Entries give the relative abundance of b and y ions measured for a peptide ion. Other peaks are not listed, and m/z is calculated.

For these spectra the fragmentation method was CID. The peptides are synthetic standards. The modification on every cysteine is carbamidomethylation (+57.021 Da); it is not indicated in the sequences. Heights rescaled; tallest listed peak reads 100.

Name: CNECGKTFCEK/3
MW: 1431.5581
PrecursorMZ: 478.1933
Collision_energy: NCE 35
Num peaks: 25
147.113 13 y1
275.081 21 b2
276.155 10 y2
292.131 5 y4 2+
342.655 23 y5 2+
375.139 5 b6 2+
404.123 31 b3
406.702 20 y6 2+
435.213 60 y7 2+
436.186 57 y3
499.197 6 b8 2+
515.228 100 y8 2+
564.154 10 b4
579.750 92 y9 2+
583.254 43 y4
621.176 10 b5
636.771 74 y10 2+
684.302 50 y5
749.271 7 b6
812.397 1 y6
850.318 1 b7
869.419 3 y7
997.387 1 b8
1029.449 1 y8
1158.492 1 y9

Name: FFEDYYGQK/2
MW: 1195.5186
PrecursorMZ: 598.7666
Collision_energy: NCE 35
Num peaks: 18
275.171 1 y2
295.144 26 b2
329.663 1 y5 2+
332.193 7 y3
387.177 1 y6 2+
424.187 7 b3
451.698 1 y7 2+
495.256 8 y4
525.232 4 y8 2+
539.214 6 b4
658.320 9 y5
702.277 4 b5
773.346 27 y6
865.340 5 b6
902.389 100 y7
922.362 1 b7
1049.457 6 y8
1050.420 5 b8

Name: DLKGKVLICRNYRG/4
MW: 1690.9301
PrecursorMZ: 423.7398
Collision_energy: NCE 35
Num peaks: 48
179.110 1 b3 2+
181.448 1 b5 3+
198.106 1 y3 2+
214.471 1 b6 3+
222.454 1 y5 3+
229.118 1 b2
232.140 1 y2
252.166 1 b7 3+
255.127 1 y4 2+
271.668 1 b5 2+
289.860 1 b8 3+
313.492 1 y7 3+
321.203 4 b6 2+
333.178 1 y5 2+
343.204 1 b9 3+
351.187 4 y8 3+
357.213 1 b3
377.745 2 b7 2+
395.204 100 y3
395.238 100 b10 3+
413.193 9 y6 2+
414.235 4 b4
426.908 1 y10 3+
433.252 1 b11 3+
434.287 1 b8 2+
445.915 13 y11 3+
469.735 41 y7 2+
487.606 1 b12 3+
488.614 53 y12 3+
509.247 1 y4
514.302 1 b9 2+
526.277 31 y8 2+
526.308 31 y13 3+
539.640 1 b13 3+
542.330 6 b5
575.811 8 y9 2+
592.353 1 b10 2+
639.859 1 y10 2+
641.398 1 b6
649.374 1 b11 2+
665.348 1 y5
668.369 5 y11 2+
732.417 1 y12 2+
754.482 1 b7
808.956 1 b13 2+
825.378 1 y6
867.566 1 b8
938.463 1 y7

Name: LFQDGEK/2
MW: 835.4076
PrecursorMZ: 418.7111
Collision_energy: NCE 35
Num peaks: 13
147.113 1 y1
261.160 35 b2
276.155 1 y2
288.635 1 y5 2+
333.177 7 y3
362.169 4 y6 2+
389.218 4 b3
448.204 13 y4
504.245 4 b4
561.267 1 b5
576.262 100 y5
690.309 2 b6
723.331 25 y6

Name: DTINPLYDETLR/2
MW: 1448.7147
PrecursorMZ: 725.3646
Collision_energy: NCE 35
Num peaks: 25
217.082 2 b2
288.203 1 y2
330.166 3 b3
389.251 3 y3
398.695 1 y6 2+
444.209 16 b4
455.237 1 y7 2+
503.764 8 y8 2+
518.293 4 y4
541.262 1 b5
560.785 17 y9 2+
617.327 11 y10 2+
633.320 19 y5
654.346 6 b6
667.851 1 y11 2+
796.384 19 y6
817.409 7 b7
909.468 5 y7
932.436 2 b8
1006.520 100 y8
1061.479 2 b9
1120.563 31 y9
1162.526 1 b10
1233.647 2 y10
1275.610 1 b11

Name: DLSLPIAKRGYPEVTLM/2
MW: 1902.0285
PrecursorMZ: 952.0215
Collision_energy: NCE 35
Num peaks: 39
316.150 10 b3
364.190 1 y3
429.234 3 b4
463.258 2 y4
497.806 1 b9 2+
526.287 3 b5
526.317 3 b10 2+
632.840 2 y11 2+
639.371 3 b6
656.375 6 b12 2+
689.354 30 y6
689.382 30 y12 2+
710.408 2 b7
720.896 11 b13 2+
737.908 59 y13 2+
770.430 12 b14 2+
794.450 11 y14 2+
820.954 17 b15 2+
837.966 14 y15 2+
838.503 9 b8
852.417 4 y7
877.496 54 b16 2+
894.508 100 y16 2+
909.439 3 y8
994.604 13 b9
1051.626 5 b10
1065.540 24 y9
1193.635 18 y10
1214.689 83 b11
1264.672 22 y11
1311.742 5 b12
1377.756 6 y12
1440.785 7 b13
1474.809 73 y13
1539.853 8 b14
1587.893 2 y14
1640.901 1 b15
1674.925 1 y15
1753.985 1 b16

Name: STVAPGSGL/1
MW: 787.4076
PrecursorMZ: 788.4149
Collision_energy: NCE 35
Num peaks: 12
276.155 1 y3
288.155 1 b3
333.177 1 y4
359.193 1 b4
430.230 100 y5
456.245 1 b5
501.267 21 y6
513.267 1 b6
600.299 8 b7
600.335 8 y7
657.320 4 b8
701.383 1 y8